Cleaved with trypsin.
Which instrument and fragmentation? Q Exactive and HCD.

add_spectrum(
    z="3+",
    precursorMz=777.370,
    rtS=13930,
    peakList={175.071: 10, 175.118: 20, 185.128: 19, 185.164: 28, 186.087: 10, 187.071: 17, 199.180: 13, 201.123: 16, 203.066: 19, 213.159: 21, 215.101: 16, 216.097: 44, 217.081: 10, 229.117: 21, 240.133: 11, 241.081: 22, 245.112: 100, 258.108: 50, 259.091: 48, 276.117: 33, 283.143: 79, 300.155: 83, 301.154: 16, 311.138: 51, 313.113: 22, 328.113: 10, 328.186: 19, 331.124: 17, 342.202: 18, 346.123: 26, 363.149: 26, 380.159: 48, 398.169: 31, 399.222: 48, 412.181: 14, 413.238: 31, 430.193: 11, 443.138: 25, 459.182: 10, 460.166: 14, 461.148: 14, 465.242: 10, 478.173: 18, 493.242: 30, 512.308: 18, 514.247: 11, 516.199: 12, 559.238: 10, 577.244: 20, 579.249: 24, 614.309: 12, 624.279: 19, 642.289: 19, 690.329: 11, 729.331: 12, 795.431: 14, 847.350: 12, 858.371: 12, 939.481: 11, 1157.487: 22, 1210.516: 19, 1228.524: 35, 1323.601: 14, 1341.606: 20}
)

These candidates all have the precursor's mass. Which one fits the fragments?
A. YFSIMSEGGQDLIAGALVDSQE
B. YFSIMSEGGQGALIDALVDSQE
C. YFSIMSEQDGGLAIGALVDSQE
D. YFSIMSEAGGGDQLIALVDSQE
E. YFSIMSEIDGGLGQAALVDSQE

Option B, YFSIMSEGGQGALIDALVDSQE.

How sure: almost certain, 99%
Ion assignments:
| m/z | ion |
|---|---|
| 276.117 | y2 +QE |
| 363.149 | y3 +S |
| 478.173 | y4 +D |
| 577.244 | y5 +V |
| 690.329 | y6 +L |
| 311.138 | b2 +YF |
| 398.169 | b3 +S |
| 642.289 | b5 +IM |
| 729.331 | b6 +S |
| 858.371 | b7 +E |
| 1157.487 | b11 |
| 1228.524 | b12 +A |
| 1341.606 | b13 +L |
| 258.108 | y2-H2O |
| 259.091 | y2-NH3 |
| 346.123 | y3-NH3 |
| 460.166 | y4-H2O |
| 461.148 | y4-NH3 |
| 559.238 | y5-H2O |
| 380.159 | b3-H2O |
| 493.242 | b4-H2O |
| 624.279 | b5-H2O |
| 1210.516 | b12-H2O |
| 1323.601 | b13-H2O |
| 283.143 | a2 |
| 175.071 | internal DS-CO |
| 185.128 | internal AL |
| 185.164 | internal LV-CO |
| 186.087 | internal GQ |
| 187.071 | internal EG |
| 201.123 | internal SI |
| 203.066 | internal DS |
| 213.159 | internal LV |
| 215.101 | internal VD |
| 216.097 | internal SQ |
| 217.081 | internal SE |
| 229.117 | internal ID |
| 300.155 | internal IDA |
| 313.113 | internal DSQ-H2O |
| 328.186 | internal LVD |
| 331.124 | internal DSQ |
| 342.202 | internal LID |
| 399.222 | internal DALV |
| 413.238 | internal ALID |
| 430.193 | internal VDSQ |